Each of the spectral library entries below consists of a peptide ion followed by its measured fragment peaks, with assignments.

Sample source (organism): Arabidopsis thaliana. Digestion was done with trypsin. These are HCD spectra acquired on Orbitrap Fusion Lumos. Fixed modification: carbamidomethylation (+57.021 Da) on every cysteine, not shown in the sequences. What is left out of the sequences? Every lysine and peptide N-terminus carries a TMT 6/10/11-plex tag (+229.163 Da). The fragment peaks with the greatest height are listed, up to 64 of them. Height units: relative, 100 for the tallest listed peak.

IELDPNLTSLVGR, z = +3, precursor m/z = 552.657
110.07,7
120.08,17
136.08,10
159.09,4
167.08,3
175.12,9 (y1)
178.31,18
183.15,3
184.10,4
201.12,4 (SL internal)
212.10,18 (PN internal)
229.12,4 (LD internal)
230.17,18 (whole tag)
232.14,6 (y2)
239.10,6
247.13,7
248.18,4
280.17,7
299.06,5
331.21,10 (y3)
343.25,10 (b1)
345.20,4
355.07,3
376.28,18
381.21,6
387.70,3
400.28,3
444.30,12 (y4)
472.30,20 (b2)
473.33,5
475.35,6
489.36,3
518.26,4
531.33,44 (y5)
538.80,4
548.28,5
563.34,7
574.30,3
585.38,13 (b3)
589.37,6
632.37,48 (y6)
667.44,3
673.37,4
682.41,4
699.41,6
700.41,100 (b4)
701.81,3
710.41,8
711.37,3
727.45,3 (y7-H2O)
728.38,3
729.38,4
731.38,10
745.46,14 (y7)
795.40,3
797.46,5 (b5)
802.40,4
841.47,3
842.47,5 (y8-NH3)
843.47,6
859.50,8 (y8)
883.51,4 (a6)
911.51,36 (b6)
956.56,4 (y9)
ID confidence: high, 99%

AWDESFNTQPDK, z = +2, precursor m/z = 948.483
175.12,10
178.30,14
178.31,25
204.09,4
230.17,80 (whole tag)
248.18,7
273.21,19 (a1)
301.21,40 (b1)
314.17,5
376.28,95 (y1)
459.29,4 (a2)
487.29,13 (b2)
587.35,4
588.30,4
588.36,100 (y3)
602.31,58 (b3)
602.37,4
698.40,4 (y4-H2O)
699.39,10 (y4-NH3)
703.36,5 (a4)
705.36,4
706.35,19
716.41,9 (y4)
731.36,27 (b4)
747.35,4
790.39,6 (a5)
800.38,5 (b5-H2O)
817.46,11 (y5)
818.39,22 (b5)
857.47,6
931.50,9 (y6)
937.46,6 (a6)
939.48,10 (p-H2O++)
939.97,21 (p-NH3++)
965.46,12 (b6)
1051.50,5 (a7)
1078.57,8 (y7)
1079.50,22 (b7)
1136.53,6
1152.55,5 (a8)
1162.53,9 (b8-H2O)
1165.60,7 (y8)
1180.55,16 (b8)
1197.57,7
1277.62,4 (y9-NH3)
1280.60,6 (a9)
1281.61,8 (a9 M+1)
1290.59,7 (b9-H2O)
1291.59,7 (b9-NH3)
1294.65,8 (y9)
1295.65,9 (y9 M+1)
1308.60,21 (b9)
1309.60,21 (b9 M+1)
1409.68,6 (y10)
1410.68,6 (y10 M+1)
1520.68,10 (b11)
1521.68,12 (b11 M+1)
1522.67,4
1595.75,6 (y11)
1721.80,5
1724.81,4
1738.82,12
1739.83,16
1741.83,15
ID confidence: high, 99%

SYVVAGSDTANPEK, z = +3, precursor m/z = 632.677
110.07,5
178.31,19
217.08,5 (DT internal)
230.17,38 (whole tag)
232.14,5
242.08,5
248.18,4
286.10,6
301.24,4
301.69,34 (y3++)
313.11,3
315.26,15
325.11,4
329.24,6
331.13,3 (AGSD internal)
339.70,6
341.68,11
343.13,7
343.25,27
375.22,8
376.28,46 (y1)
403.73,8
414.16,3
461.27,24
477.32,4
480.27,9 (b2)
487.31,9 (y2-H2O)
505.32,21 (y2)
537.28,4
546.28,4
555.29,8
565.76,4
579.33,41 (b3)
600.35,5
600.83,11
601.28,17
601.37,4
602.37,100 (y3)
623.87,5
678.40,64 (b4)
699.39,5 (y4-NH3)
704.34,4
716.42,23 (y4)
727.38,5
749.44,39 (b5)
774.44,4
787.45,7 (y5)
791.75,3
806.46,23 (b6)
824.47,4
889.47,10
893.49,10 (b7)
903.51,4
921.53,40
936.50,10
1008.52,21 (b8)
1091.56,4 (b9-H2O)
1092.56,4 (b9-H2O M+1)
1106.62,7
1107.61,16
1109.59,8
1110.61,9
1180.61,4 (b10)
1294.65,4 (b11)
ID confidence: high, 99%

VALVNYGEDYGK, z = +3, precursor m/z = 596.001
110.07,8
119.05,3
136.08,84 (Y immonium)
159.08,3 (GE-CO internal)
175.12,3
178.31,7
187.07,8 (GE internal)
214.12,3 (VN internal)
221.09,5 (YG internal)
227.07,2 (ED-H2O internal)
230.17,17 (whole tag)
245.08,3 (ED internal)
250.12,6 (NY-CO internal)
251.10,10
278.11,4 (NY internal)
283.67,3
298.68,3 (y3++)
301.24,4 (a1)
302.10,6 (GED internal)
306.72,6
329.24,10 (b1)
332.16,3
335.14,3 (NYG internal)
350.14,3 (YGE internal)
376.28,23 (y1)
400.28,26 (b2)
432.29,3
433.30,100 (y2)
445.27,2
447.15,3
465.16,6 (YGED internal)
473.33,6
485.37,4 (a3)
496.27,3
498.21,2
513.36,71 (b3)
532.24,3
559.36,5
584.43,4 (a4)
587.31,3
612.36,12
612.43,56 (b4)
629.46,2
632.32,4
693.38,4 (y4-H2O)
698.48,7 (a5)
708.43,2
711.39,40 (y4)
725.44,6
726.47,96 (b5)
797.36,6
822.42,4 (y5-H2O)
840.43,11 (y5)
861.54,4 (a6)
879.44,5 (y6-H2O)
889.53,10 (b6)
897.45,21 (y6)
926.40,8
929.53,5 (b7-NH3)
946.56,8 (b7)
1033.55,3
1060.51,2 (y7)
1173.60,2 (b9-NH3)
1190.63,12 (b9)
ID confidence: high, 99%

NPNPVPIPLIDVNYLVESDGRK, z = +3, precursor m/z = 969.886
136.08,8 (Y immonium)
169.13,13 (PV-CO internal)
178.30,9
178.31,22
183.15,33 (PI-CO internal)
197.13,10 (PV internal)
211.14,33 (PI internal)
212.10,36 (PN internal)
230.17,54 (whole tag)
278.16,12
295.20,30 (y3++)
309.16,16 (PNP internal)
316.22,19 (a1)
326.68,20
344.21,100 (b1)
362.22,10
376.22,16
376.28,22 (y1)
380.23,8
391.20,10 (NYL internal)
396.23,8 (y5++)
408.22,12 (PNPV internal)
421.28,8 (PIPL internal)
439.26,36 (PLID internal)
441.27,11 (b2)
442.32,15
492.27,9
527.31,11 (a3)
538.32,8 (PLIDV internal)
555.31,87 (b3)
589.40,41 (y3)
652.36,24 (b4)
723.44,26 (a5)
751.43,92 (b5)
754.92,39 (y11++)
768.48,17
791.46,15 (y5)
812.43,9 (y12++)
868.97,10 (y13++)
881.57,22
897.53,12
901.45,8
903.47,9 (y6-NH3)
920.50,20 (y6)
927.53,8
933.57,10 (a7)
944.54,11 (b7-NH3)
961.57,54 (b7)
964.21,22 (p-NH3+++)
965.53,8 (y15-NH3++)
974.04,91 (y15++)
1019.57,25 (y7)
1035.52,8
1079.11,39 (y17++)
1132.65,20 (y8)
1177.17,13 (y19++)
1282.72,12 (y21++)
1295.71,13 (y9)
1375.76,7
1392.73,8 (y10-NH3)
1409.76,24 (y10)
1508.82,18 (y11)
1623.85,17 (y12)
1947.07,21 (y15)
ID confidence: high, 99%

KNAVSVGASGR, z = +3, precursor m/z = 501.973
110.07,7
112.09,5 (R-NH3 immonium)
148.64,5
148.65,9
148.65,6
158.09,21 (y1-NH3)
175.12,23 (y1)
178.31,23
188.16,5
215.11,8 (y2-NH3)
230.17,52 (whole tag)
232.14,5 (y2)
248.18,9
273.21,6
280.22,15
294.22,8 (b1++)
301.24,9
302.15,13 (y3-NH3)
319.17,6 (y3)
329.24,12
337.24,7
351.24,26 (b2++)
372.76,61
373.25,12
376.28,10
386.26,5
386.76,42 (b3++)
422.30,30
430.21,5 (y5-NH3)
436.29,34 (b4++)
447.23,27 (y5)
465.81,7
470.80,12 (b5-H2O++)
473.33,7
474.30,22
479.81,48 (b5++)
481.30,11
485.29,10
495.97,10 (p-H2O+++)
496.30,16 (p-NH3+++)
515.35,14
529.34,10 (b6++)
546.30,12 (y6)
557.85,52 (b7++)
593.37,19 (b8++)
622.89,5
633.33,45 (y7)
636.89,6 (b9++)
637.87,10
664.88,7
665.38,10
673.39,27
673.89,90
674.40,100
732.40,19 (y8)
803.44,8 (y9)
917.48,20 (y10)
958.58,5
1187.65,8
1189.65,19
1191.65,12
1193.67,13
1195.66,8
1196.67,8
ID confidence: high, 99%